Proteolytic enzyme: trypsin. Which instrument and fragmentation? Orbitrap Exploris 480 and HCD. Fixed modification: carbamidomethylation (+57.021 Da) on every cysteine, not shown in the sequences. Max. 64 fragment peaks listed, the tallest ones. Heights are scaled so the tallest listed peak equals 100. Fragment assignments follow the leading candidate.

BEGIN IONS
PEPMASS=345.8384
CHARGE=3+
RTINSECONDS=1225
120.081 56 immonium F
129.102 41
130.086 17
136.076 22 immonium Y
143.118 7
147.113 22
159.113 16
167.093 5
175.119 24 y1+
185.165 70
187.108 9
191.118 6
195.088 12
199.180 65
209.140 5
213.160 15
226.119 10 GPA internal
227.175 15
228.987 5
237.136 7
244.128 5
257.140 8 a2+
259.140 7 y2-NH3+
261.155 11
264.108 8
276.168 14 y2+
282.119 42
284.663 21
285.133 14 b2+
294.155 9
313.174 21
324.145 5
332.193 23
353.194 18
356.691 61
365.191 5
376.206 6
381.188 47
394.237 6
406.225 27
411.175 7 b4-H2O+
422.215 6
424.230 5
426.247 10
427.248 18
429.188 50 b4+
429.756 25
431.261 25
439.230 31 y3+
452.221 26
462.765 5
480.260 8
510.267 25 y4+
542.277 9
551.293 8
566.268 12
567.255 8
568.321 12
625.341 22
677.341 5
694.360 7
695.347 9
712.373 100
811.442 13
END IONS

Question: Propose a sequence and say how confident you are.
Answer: HFSGPAYTR - 99%
Likely also present: ILVSGHVANK [z=3] - y1+ 147.113, b2+ 227.175, y2+ 261.155, y3+ 332.193, y4+ 431.261, y5+ 568.321, y6+ 625.341, y7+ 712.373, y8+ 811.442